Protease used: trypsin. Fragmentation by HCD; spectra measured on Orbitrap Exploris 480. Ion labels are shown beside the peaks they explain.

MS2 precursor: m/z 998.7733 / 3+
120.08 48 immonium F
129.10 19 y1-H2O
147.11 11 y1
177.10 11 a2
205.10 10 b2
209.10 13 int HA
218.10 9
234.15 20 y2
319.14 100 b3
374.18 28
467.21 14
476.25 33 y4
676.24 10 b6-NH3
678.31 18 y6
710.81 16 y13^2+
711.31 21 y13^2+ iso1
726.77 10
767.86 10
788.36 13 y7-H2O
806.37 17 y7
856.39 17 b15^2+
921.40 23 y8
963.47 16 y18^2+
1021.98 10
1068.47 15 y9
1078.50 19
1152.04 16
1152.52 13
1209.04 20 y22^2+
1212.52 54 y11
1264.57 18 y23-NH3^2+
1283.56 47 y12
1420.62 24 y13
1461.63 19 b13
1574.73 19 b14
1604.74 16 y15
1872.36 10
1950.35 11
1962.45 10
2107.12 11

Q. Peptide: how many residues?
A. Peptide length = 27 residues.

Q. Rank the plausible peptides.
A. FGNMQDFNDHALAIHAGSFDQSDNQSK - 0.99

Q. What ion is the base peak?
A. m/z 319.14 is labelled b3, which refers to the first 3 residues (FGN), charge 1+.

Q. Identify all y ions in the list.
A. y1, y2, y4, y6, y7, y8, y9, y11, y12, y13, y15, y18 and y22.

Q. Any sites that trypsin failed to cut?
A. The peptide contains none.

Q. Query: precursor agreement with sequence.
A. Computed m/z 998.7739, giving -0.6 ppm error.